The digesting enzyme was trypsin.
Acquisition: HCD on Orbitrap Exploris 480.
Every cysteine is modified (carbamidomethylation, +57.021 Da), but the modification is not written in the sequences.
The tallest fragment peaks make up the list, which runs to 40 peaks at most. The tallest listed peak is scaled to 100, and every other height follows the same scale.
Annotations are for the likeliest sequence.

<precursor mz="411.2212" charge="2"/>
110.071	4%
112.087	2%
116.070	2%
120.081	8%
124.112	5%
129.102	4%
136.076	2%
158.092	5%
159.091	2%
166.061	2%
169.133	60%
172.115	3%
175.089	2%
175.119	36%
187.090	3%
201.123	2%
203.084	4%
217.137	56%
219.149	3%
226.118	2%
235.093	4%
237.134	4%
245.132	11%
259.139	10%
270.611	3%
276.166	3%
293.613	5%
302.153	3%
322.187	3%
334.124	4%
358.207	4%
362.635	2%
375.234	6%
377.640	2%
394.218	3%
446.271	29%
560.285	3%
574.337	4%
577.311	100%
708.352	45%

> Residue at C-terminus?
Residue: arginine (R).

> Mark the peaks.
577.311 → y5
217.137 → a2
708.352 → y6
175.119 → y1
446.271 → y4
245.132 → b2
259.139 → y2-NH3
375.234 → y3
158.092 → y1-NH3
358.207 → y3-NH3
334.124 → int(MMA)
203.084 → int(MA)
560.285 → y5-NH3
276.166 → y2
302.153 → int(MAV)
112.087 → immonium R-NH3
201.123 → int(VT)
175.089 → int(MA-CO)

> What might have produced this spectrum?
1) IMMAVTR	0.99

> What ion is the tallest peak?
Assignment for m/z 577.311: y5, i.e. the last 5 residues (MAVTR), charge 1+.

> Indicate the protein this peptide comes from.
BnaA10g03690D protein (BnaA10g03690D, A0A078IAU6, Brassica napus), residues 167 to 173; number of other genes with the same peptide: 1.